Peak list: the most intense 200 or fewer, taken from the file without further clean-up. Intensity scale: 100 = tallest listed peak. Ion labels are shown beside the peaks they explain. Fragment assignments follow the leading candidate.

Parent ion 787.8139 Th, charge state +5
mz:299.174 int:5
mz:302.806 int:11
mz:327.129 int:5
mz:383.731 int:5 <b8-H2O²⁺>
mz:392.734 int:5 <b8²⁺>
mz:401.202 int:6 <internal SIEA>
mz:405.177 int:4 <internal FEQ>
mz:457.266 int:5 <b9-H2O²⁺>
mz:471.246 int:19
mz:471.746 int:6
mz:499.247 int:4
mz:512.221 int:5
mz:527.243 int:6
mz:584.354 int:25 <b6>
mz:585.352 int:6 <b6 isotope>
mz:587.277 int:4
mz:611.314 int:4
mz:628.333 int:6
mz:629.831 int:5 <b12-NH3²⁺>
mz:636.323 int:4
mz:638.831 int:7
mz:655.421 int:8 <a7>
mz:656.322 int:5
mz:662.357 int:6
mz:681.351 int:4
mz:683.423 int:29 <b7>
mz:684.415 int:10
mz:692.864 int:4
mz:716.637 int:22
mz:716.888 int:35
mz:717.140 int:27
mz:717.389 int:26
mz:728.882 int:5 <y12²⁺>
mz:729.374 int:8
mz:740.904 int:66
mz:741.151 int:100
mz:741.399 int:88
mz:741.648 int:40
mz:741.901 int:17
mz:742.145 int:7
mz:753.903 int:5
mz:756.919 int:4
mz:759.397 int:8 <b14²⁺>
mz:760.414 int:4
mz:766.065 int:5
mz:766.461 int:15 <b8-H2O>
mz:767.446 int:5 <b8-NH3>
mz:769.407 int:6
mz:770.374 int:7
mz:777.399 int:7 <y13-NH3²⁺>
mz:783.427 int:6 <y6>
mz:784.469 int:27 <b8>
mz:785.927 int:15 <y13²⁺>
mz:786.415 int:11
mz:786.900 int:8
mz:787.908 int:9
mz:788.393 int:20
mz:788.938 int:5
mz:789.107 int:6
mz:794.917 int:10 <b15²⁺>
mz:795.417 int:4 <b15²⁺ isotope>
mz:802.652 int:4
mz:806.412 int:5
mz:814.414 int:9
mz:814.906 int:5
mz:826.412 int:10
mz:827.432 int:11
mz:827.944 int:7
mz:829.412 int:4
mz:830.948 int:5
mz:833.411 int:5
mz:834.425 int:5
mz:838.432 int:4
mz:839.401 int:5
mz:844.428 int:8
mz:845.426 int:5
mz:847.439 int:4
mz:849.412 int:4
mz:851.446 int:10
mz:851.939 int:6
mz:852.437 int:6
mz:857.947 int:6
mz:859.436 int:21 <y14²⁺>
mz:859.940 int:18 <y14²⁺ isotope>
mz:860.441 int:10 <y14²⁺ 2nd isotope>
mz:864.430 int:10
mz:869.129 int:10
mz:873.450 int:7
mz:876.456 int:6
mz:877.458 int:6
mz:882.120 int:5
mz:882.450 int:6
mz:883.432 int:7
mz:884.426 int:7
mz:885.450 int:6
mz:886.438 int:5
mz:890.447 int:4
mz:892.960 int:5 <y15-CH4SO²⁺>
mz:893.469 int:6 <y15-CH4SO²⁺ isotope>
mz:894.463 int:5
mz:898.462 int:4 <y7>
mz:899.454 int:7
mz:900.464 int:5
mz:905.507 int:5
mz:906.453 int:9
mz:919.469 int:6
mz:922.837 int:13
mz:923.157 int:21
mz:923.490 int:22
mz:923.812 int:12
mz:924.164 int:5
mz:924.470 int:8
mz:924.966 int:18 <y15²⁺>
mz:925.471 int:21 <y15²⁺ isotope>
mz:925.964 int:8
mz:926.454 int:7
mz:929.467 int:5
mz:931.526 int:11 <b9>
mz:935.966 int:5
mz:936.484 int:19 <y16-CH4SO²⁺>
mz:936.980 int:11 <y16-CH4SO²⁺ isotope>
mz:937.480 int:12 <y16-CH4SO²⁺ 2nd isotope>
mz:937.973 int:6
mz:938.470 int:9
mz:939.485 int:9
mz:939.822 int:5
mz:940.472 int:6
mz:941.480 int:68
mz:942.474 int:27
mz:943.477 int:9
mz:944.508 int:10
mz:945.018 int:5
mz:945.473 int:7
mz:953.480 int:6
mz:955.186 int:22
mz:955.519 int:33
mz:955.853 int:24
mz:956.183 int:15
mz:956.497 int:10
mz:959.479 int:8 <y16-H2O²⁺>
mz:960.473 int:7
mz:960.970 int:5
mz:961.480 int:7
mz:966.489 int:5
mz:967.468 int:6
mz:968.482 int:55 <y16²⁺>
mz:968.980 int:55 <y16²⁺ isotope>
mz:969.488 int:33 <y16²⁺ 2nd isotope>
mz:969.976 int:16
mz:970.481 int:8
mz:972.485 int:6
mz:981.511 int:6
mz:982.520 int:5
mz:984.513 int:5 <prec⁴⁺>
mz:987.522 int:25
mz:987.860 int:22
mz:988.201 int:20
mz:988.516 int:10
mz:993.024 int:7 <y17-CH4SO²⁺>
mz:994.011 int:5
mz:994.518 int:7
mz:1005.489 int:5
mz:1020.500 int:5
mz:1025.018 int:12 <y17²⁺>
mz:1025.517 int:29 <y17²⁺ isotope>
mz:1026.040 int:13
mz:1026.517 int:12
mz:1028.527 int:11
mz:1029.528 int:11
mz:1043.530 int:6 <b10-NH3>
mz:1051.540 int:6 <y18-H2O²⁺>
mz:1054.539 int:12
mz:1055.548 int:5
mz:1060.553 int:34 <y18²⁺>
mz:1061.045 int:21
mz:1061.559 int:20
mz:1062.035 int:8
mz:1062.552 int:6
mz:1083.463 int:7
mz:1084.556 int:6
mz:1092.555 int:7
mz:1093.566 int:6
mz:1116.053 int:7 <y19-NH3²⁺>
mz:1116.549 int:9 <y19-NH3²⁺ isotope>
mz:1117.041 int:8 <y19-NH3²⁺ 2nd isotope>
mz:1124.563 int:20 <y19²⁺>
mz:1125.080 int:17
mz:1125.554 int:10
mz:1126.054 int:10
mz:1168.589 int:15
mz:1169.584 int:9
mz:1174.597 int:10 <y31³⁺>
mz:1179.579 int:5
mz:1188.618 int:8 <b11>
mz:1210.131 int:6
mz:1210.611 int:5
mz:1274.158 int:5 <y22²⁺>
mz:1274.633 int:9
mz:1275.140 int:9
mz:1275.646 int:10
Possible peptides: {"SRGIGIVTFEQSIEAVQAISMFNGQLLFDRPM(ox)HVK": "tentative", "SRGIGIVTFEQSIEAVQAISM(ox)FNGQLLFDRPMHVK": "tentative"}

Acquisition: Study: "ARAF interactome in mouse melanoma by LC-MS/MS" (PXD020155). Sample source (organism): Mus musculus. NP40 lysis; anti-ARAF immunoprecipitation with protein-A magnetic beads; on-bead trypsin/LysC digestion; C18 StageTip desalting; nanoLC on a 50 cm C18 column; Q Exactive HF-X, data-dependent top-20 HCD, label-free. Conditions of this sample: strain: NRAS-mutated mouse melanoma cells; material: cultured melanoma cells; medium: HAM F-12 with 10% fetal bovine serum; extract: anti-ARAF immunoprecipitation, on-bead tryptic digest. The peptides come from proteins digested with trypsin. MS/MS on Q Exactive HF-X, fragmentation by HCD.